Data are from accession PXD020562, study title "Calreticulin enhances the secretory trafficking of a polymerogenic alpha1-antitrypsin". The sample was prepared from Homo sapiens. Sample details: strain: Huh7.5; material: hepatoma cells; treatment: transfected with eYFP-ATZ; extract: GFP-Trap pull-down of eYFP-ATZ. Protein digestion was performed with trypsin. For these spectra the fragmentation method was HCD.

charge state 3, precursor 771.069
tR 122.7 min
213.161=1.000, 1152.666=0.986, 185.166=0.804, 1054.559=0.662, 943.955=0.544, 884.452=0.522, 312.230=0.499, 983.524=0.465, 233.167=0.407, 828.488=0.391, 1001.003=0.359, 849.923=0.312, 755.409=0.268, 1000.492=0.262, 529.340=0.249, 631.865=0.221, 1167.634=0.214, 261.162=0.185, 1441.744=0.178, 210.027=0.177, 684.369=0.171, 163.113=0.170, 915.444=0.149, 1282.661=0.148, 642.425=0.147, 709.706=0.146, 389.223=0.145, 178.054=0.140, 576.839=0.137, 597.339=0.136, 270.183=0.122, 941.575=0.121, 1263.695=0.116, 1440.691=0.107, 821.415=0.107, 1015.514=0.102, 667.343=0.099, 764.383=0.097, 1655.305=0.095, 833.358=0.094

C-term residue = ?
K, that is, lysine.

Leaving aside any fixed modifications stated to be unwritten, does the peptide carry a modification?
No.

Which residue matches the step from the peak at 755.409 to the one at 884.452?
The peaks are 129.043 apart, matching glutamate (E) with residue mass 129.043.

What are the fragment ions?
y5 (597.34), y6 +S (684.37), y7 +A (755.41), y8 +E (884.45), y9 +V (983.52), y10 +A (1054.56), y11 +I (1167.63), y12 +D (1282.66), y15++ +SGT (764.38), y16++ +N (821.42), y17++ +G (849.92), y18++ +M (915.44), y19++ +G (943.96), y20++ +I (1000.49), b2 +VL (213.16), b3 +V (312.23), y6-NH3 (667.34), a2 (185.17), internal-VIG (270.18)

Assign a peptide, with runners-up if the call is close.
VLVIGMGNSGTDIAVEASHLAEK
Confidence: confident
Also possible: none close
Further peaks fit a co-eluting peptide: FIQPNIGELPTALK [z=2] - b2 (261.16), b3 (389.22), y5 (529.34), y6 (642.43), y8 (828.49), y9 (941.58), y11 (1152.67)